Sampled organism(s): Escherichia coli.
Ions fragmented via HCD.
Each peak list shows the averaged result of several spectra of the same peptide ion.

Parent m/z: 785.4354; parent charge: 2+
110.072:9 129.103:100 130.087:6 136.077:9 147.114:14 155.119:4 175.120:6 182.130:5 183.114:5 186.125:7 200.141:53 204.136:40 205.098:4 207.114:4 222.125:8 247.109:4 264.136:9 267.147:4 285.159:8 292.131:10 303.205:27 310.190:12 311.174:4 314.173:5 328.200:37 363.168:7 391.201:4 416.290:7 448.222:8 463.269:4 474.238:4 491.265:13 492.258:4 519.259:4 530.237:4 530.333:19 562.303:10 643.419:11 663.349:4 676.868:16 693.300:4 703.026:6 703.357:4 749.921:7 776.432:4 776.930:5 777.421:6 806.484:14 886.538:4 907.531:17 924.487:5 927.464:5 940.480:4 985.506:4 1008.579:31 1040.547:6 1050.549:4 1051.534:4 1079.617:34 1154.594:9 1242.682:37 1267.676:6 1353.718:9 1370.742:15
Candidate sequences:
1. AKQYATTYINIVGK, 0.99
PTMs: none
Explained intensity: 85%
From protein: Nus factor SuhB (suhB, P0ADG4)
Position in protein: 161-174
Taxon: Escherichia coli
Residues the ladder does not order: none
Assignments: 129.103 is y1-H2O, 130.087 is y1-NH3, 136.077 is imm Y, 147.114 is y1, 182.130 is b2-H2O, 183.114 is b2-NH3, 186.125 is y2-H2O, 200.141 is b2, 204.136 is y2, 264.136 is int. QY-CO, 292.131 is int. QY, 303.205 is y3, 310.190 is b3-H2O, 311.174 is b3-NH3, 328.200 is b3, 363.168 is int. QYA, 391.201 is int. YIN, 416.290 is y4, 463.269 is a4, 474.238 is b4-NH3, 491.265 is b4, 530.333 is y5, 562.303 is b5, 643.419 is y6, 663.349 is b6, 676.868 is y12-H2O^2, 749.921 is y13^2, 776.432 is parent-H2O^2, 776.930 is parent-NH3^2, 777.421 is parent-NH3^2 iso1, 806.484 is y7, 907.531 is y8, 927.464 is b8, 1008.579 is y9, 1040.547 is b9, 1079.617 is y10, 1154.594 is b10, 1242.682 is y11, 1267.676 is b11, 1353.718 is y12-NH3, 1370.742 is y12